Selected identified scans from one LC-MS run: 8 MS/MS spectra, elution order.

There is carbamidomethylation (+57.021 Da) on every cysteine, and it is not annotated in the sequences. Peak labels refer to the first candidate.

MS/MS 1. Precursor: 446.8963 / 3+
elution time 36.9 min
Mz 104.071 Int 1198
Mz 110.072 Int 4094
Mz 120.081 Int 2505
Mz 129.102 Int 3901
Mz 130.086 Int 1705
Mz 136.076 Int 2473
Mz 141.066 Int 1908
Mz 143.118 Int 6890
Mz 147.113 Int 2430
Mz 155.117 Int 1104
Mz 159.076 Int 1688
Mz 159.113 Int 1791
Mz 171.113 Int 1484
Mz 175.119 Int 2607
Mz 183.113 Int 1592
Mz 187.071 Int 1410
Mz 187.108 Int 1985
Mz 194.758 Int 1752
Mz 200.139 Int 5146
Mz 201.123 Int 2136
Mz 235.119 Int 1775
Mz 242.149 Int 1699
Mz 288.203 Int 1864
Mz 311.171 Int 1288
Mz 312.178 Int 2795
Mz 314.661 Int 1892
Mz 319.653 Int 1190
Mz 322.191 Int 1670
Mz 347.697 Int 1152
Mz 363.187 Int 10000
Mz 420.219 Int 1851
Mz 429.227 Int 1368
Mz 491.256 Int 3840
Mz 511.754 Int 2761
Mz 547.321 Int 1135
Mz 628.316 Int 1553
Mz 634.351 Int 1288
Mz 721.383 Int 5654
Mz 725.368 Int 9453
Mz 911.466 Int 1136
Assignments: {"363.187": "y(7)²⁺", "725.368": "y(7)", "110.072": "Imm-H", "491.256": "y(5)", "511.754": "y(10)-NH3²⁺", "175.119": "y(1)", "187.108": "internal SV", "314.661": "y(6)²⁺", "420.219": "y(4)", "159.113": "internal SV-CO", "235.119": "internal PH", "242.149": "internal LQ", "159.076": "a(2)", "628.316": "y(6)", "187.071": "b(2)", "911.466": "y(9)"}
Top candidate: AN(deam)LQSVPHASASR
Probability: 98%
Chemical formula: C55H91N19O20 | Source protein: Apolipoprotein L1 (APOL1, O14791)

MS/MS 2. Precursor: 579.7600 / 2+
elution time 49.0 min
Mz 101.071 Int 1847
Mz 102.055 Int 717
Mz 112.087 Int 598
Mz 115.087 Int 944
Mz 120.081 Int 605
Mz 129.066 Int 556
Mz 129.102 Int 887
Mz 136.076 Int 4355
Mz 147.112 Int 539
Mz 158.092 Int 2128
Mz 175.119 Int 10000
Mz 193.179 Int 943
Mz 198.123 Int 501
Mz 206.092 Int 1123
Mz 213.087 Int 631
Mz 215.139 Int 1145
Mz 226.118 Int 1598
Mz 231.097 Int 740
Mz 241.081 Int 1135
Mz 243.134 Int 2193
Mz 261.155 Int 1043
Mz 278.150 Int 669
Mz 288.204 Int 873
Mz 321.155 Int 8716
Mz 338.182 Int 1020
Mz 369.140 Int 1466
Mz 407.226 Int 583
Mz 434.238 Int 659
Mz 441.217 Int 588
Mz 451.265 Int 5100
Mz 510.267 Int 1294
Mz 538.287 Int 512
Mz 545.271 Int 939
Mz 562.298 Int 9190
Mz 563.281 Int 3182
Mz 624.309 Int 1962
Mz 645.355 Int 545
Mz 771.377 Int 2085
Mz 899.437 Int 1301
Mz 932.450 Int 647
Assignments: {"175.119": "y(1)", "158.092": "y(1)-NH3", "771.377": "y(6)", "624.309": "y(5)", "101.071": "Imm-Q", "369.140": "b(3)-H2O", "899.437": "y(7)", "510.267": "y(4)", "241.081": "b(2)-H2O", "231.097": "a(2)", "102.055": "a(1)", "120.081": "Imm-F", "112.087": "Imm-R-NH3", "441.217": "y(7)-H2O²⁺"}
Top candidate: EEQFNSTFR picked at isotope +1
Probability: 90%
Chemical formula: C50H72N14O18 | Source protein: Immunoglobulin heavy constant gamma 2 (IGHG2, P01859)

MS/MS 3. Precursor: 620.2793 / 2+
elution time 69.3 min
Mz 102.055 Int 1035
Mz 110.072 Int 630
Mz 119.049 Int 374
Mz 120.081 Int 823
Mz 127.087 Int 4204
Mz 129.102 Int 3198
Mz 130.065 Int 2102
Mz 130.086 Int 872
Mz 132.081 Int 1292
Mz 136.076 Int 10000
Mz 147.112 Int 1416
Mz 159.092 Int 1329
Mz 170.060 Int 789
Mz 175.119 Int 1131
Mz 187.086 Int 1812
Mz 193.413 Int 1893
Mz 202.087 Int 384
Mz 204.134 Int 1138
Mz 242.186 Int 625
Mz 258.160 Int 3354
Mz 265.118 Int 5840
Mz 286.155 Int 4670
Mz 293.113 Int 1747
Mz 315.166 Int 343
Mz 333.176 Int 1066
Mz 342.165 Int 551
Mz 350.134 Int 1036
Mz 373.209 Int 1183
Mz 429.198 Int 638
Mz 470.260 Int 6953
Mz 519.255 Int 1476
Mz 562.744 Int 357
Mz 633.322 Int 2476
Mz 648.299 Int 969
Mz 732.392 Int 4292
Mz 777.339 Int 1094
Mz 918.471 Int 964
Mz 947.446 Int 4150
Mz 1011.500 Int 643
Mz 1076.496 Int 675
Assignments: {"136.076": "Imm-Y", "265.118": "a(2)", "947.446": "y(8)", "129.102": "y(1)-H2O", "293.113": "b(2)", "519.255": "y(4)", "147.112": "y(1)", "159.092": "Imm-W", "204.134": "y(2)", "777.339": "y(6)", "333.176": "y(3)", "350.134": "b(3)", "102.055": "Imm-E", "648.299": "y(5)", "130.086": "y(1)-NH3", "1076.496": "y(9)", "429.198": "internal EGLQ(deam)", "315.166": "y(3)-H2O"}
Top candidate: YEGLQ(deam)EWEGK
Probability: 99%
Chemical formula: C56H78N12O20 | Source protein: Apolipoprotein B-100 (APOB, P04114)

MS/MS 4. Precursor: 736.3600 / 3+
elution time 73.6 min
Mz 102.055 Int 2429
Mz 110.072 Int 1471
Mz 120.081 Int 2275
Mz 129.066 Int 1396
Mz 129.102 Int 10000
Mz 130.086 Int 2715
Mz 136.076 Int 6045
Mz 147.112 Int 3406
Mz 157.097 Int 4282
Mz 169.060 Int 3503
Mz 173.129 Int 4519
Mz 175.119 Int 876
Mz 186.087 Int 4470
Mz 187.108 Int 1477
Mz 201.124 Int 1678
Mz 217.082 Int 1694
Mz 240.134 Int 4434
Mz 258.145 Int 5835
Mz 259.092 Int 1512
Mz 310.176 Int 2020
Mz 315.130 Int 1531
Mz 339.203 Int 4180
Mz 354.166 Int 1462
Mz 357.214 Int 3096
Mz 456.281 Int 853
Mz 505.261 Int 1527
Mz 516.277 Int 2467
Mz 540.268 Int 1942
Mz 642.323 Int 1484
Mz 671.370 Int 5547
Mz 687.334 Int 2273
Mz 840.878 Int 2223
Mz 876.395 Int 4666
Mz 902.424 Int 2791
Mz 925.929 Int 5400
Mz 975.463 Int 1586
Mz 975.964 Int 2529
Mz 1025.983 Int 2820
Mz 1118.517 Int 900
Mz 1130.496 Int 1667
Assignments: {"129.102": "a(1)", "258.145": "b(2)", "925.929": "y(16)²⁺", "876.395": "y(15)²⁺", "173.129": "internal TV-CO", "240.134": "b(2)-H2O", "157.097": "b(1)", "339.203": "b(3)-H2O", "147.112": "y(1)", "357.214": "b(3)", "1025.983": "y(18)²⁺", "902.424": "b(16)²⁺", "130.086": "y(1)-NH3", "975.964": "y(17)²⁺+i", "102.055": "Imm-E", "840.878": "y(14)²⁺", "201.124": "internal TV", "1130.496": "y(9)", "975.463": "y(17)²⁺", "505.261": "y(4)", "259.092": "internal EE", "642.323": "y(5)", "110.072": "Imm-H", "129.066": "internal AG", "456.281": "b(4)"}
Top candidate: (carb)-ITVVAGEHNIEETEHTEQK
Probability: 99%
Chemical formula: C92H147N27O36 | Source protein: Coagulation factor IX (F9, P00740)

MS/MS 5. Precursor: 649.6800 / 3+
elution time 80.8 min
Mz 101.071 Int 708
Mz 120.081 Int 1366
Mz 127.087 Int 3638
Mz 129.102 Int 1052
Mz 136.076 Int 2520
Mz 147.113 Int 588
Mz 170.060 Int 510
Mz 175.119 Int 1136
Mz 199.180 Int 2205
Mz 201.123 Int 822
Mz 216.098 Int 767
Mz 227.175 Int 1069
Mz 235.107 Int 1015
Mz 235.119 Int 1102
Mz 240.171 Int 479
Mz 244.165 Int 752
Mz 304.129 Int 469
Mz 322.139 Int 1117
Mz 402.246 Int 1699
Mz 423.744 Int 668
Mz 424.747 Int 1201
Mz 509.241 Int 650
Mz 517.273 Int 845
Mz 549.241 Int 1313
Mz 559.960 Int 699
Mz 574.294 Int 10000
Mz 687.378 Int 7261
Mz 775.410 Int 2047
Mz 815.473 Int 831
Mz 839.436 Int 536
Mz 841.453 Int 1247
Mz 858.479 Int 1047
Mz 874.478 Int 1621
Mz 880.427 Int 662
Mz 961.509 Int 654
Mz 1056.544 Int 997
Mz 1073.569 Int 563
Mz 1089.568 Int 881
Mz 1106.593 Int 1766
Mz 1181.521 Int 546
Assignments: {"574.294": "y(5)", "687.378": "y(6)", "199.180": "a(2)", "775.410": "b(7)", "402.246": "y(3)", "874.478": "b(8)", "549.241": "internal PHANE", "841.453": "y(7)-NH3", "175.119": "y(1)", "235.119": "internal PH", "227.175": "b(2)", "858.479": "y(7)", "1056.544": "y(9)-NH3", "1089.568": "b(10)", "517.273": "y(4)", "216.098": "internal SQ", "101.071": "Imm-Q", "961.509": "b(9)", "1073.569": "y(9)"}
Top candidate: LLPHANEVSQK(carb)IGDNLR
Probability: 90%
Chemical formula: C83H139N27O27 | Source protein: Apolipoprotein A-IV (APOA4, P06727)

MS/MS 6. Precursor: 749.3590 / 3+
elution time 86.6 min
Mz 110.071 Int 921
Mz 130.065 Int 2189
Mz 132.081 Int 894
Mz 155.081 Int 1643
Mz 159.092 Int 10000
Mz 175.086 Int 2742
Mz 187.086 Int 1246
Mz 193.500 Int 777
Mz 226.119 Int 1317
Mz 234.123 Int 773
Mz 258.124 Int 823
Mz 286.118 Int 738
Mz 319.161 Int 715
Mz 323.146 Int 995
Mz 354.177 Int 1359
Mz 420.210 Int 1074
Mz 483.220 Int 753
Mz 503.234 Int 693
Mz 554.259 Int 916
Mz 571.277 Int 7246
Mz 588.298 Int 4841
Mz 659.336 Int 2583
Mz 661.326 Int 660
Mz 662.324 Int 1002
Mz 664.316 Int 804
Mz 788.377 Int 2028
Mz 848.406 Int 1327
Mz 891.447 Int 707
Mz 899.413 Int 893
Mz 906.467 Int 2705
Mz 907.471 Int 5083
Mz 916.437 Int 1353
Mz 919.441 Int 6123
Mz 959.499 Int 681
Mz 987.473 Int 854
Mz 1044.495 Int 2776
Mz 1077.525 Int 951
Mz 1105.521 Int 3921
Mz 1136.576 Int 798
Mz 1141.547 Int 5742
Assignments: {"159.092": "Imm-W", "571.277": "y(12)²⁺", "919.441": "b(8)", "1141.547": "y(12)", "588.298": "y(6)", "1105.521": "b(9)", "1044.495": "y(11)", "659.336": "y(7)", "788.377": "y(8)", "155.081": "internal PG", "354.177": "internal PGAQ", "916.437": "y(9)", "848.406": "b(7)", "226.119": "internal PGA", "420.210": "y(4)", "662.324": "b(6)", "323.146": "b(3)", "1077.525": "a(9)", "110.071": "Imm-H", "554.259": "internal PGAQEA", "899.413": "y(9)-NH3", "987.473": "y(10)", "258.124": "internal WA", "664.316": "y(13)²⁺", "483.220": "internal PGAQE", "319.161": "y(3)", "891.447": "a(8)"}
Top candidate: GQHPLEWAWPGAQEAPATGDK
Probability: 99%
Chemical formula: C101H144N28O31 | Source protein: Vascular endothelial growth factor receptor 3 (FLT4, P35916)

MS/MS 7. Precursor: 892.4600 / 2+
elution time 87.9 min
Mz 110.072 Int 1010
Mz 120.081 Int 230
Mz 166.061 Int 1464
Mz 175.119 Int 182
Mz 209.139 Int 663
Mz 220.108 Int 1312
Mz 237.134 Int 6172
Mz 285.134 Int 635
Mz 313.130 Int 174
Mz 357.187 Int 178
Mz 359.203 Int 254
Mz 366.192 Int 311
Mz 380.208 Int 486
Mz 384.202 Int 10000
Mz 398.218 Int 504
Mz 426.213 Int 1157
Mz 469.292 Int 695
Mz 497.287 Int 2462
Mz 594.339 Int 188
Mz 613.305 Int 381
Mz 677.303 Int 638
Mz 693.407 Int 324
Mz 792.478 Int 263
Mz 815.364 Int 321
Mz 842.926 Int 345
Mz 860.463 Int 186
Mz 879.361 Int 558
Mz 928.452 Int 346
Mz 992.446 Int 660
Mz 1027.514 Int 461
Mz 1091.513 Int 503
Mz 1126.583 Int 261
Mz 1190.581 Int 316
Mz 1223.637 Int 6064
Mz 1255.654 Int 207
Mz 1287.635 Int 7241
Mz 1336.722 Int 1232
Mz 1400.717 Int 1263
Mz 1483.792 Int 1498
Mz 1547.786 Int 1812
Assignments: {"384.202": "b(3)", "1287.635": "y(12)", "237.134": "b(2)", "1223.637": "y(12)-CH4SO", "497.287": "b(4)", "1547.786": "y(14)", "1483.792": "y(14)-CH4SO", "1400.717": "y(13)", "1336.722": "y(13)-CH4SO", "110.072": "Imm-H", "469.292": "a(4)", "209.139": "a(2)", "992.446": "y(9)", "677.303": "y(6)", "285.134": "internal HF", "879.361": "y(8)", "398.218": "internal HFL", "1091.513": "y(10)", "1027.514": "y(10)-CH4SO", "613.305": "y(6)-CH4SO", "928.452": "y(9)-CH4SO", "842.926": "y(15)²⁺", "693.407": "b(6)", "815.364": "y(8)-CH4SO", "1190.581": "y(11)", "366.192": "b(3)-H2O", "792.478": "b(7)", "1126.583": "y(11)-CH4SO", "359.203": "y(3)", "120.081": "Imm-F", "594.339": "b(5)", "860.463": "prec-CH4SO²⁺", "175.119": "y(1)"}
Top candidate: VHFLPVVISDNGM(ox)PSR
Probability: 99%
Chemical formula: C79H126N22O23S | Source protein: Cadherin-5 (CDH5, P33151)

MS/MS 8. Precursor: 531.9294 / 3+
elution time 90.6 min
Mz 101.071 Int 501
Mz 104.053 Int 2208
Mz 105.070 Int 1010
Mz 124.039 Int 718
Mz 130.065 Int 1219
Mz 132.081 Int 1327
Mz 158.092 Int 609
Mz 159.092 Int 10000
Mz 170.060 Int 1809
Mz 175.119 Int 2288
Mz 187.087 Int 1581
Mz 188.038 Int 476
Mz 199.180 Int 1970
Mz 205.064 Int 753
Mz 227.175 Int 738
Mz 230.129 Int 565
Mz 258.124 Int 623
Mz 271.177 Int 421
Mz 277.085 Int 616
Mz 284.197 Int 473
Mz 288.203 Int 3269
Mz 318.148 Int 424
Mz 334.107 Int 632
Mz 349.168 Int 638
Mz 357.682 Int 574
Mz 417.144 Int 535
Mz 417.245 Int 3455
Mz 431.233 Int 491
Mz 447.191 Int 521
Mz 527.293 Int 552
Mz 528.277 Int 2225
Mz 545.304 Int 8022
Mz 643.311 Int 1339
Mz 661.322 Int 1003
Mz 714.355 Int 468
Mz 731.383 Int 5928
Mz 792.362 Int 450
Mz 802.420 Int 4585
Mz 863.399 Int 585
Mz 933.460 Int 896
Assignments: {"159.092": "Imm-W", "545.304": "y(4)", "731.383": "y(5)", "802.420": "y(6)", "417.245": "y(3)", "288.203": "y(2)", "175.119": "y(1)", "528.277": "y(4)-NH3", "104.053": "Imm-M", "199.180": "a(2)", "643.311": "b(6)-H2O", "661.322": "b(6)", "933.460": "y(7)", "205.064": "internal GM(ox)", "227.175": "b(2)", "334.107": "internal GM(ox)E", "258.124": "internal AW", "277.085": "internal M(ox)E", "158.092": "y(1)-NH3", "863.399": "b(8)", "357.682": "y(5)-NH3²⁺", "230.129": "internal AW-CO", "527.293": "y(4)-H2O", "447.191": "internal LGM(ox)E", "101.071": "Imm-Q", "431.233": "b(4)", "284.197": "b(3)", "714.355": "y(5)-NH3", "792.362": "b(7)", "318.148": "internal LGM(ox)", "271.177": "y(2)-NH3"}
Top candidate: LLGM(ox)ETMAWQEIR
Probability: 99%
Chemical formula: C69H112N18O21S2 | Source protein: Complement C2 (C2, P06681)

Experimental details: Organism of origin: Homo sapiens. Recorded for this sample: extract: depleted plasma, basic reversed-phase peptide fraction; fraction: 3. The protease used was trypsin. The data were collected using HCD fragmentation.